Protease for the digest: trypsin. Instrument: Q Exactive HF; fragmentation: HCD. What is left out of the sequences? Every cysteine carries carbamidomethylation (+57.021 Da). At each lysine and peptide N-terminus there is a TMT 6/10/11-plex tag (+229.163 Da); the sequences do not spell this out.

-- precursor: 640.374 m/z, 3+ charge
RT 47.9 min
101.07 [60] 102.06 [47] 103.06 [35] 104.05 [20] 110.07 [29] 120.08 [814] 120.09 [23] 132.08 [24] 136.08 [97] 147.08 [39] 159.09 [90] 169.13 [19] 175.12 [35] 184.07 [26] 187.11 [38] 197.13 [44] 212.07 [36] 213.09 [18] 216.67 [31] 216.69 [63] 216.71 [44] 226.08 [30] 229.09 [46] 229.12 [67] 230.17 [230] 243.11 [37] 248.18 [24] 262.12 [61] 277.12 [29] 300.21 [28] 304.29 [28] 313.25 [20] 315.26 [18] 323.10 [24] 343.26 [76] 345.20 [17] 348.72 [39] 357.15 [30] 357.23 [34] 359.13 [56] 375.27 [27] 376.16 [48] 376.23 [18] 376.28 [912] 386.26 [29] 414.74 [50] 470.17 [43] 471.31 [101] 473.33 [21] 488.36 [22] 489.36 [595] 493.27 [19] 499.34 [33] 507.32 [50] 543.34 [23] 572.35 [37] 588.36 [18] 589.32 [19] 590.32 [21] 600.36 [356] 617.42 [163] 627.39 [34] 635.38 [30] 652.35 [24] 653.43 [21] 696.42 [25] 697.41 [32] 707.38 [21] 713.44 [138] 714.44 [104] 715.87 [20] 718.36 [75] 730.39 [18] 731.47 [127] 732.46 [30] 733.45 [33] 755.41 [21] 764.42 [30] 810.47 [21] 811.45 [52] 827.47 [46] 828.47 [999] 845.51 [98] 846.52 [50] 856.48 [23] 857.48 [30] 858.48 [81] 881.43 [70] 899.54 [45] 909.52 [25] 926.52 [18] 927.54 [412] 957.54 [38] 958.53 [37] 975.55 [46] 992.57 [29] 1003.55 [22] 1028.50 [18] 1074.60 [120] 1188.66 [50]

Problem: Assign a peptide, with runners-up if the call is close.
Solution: LQEIDVFNNQLK
Estimated confidence: very strong

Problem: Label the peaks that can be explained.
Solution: 101.07 (imm. Q); 102.06 (imm. E); 120.08 (imm. F); 229.09 (int. NN); 229.12 (int. ID); 230.17 (tag ion); 243.11 (int. NQ); 262.12 (int. FN); 315.26 (a1); 343.26 (b1); 357.15 (int. NNQ); 376.16 (int. FNN); 376.28 (y1); 414.74 (y5-NH3^2+); 471.31 (b2); 489.36 (y2); 600.36 (b3); 617.42 (y3); 696.42 (b4-NH3); 713.44 (b4); 714.44 (y4-NH3); 731.47 (y4); 810.47 (b5-H2O); 811.45 (b5-NH3); 828.47 (b5); 845.51 (y5); 899.54 (a6); 909.52 (b6-H2O); 927.54 (b6); 975.55 (y6-NH3); 992.57 (y6); 1074.60 (b7); 1188.66 (b8)

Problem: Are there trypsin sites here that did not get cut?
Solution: No missed cleavages.

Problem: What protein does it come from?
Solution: Intersectin-1 (Itsn1, Q9WVE9), residues 596 to 607.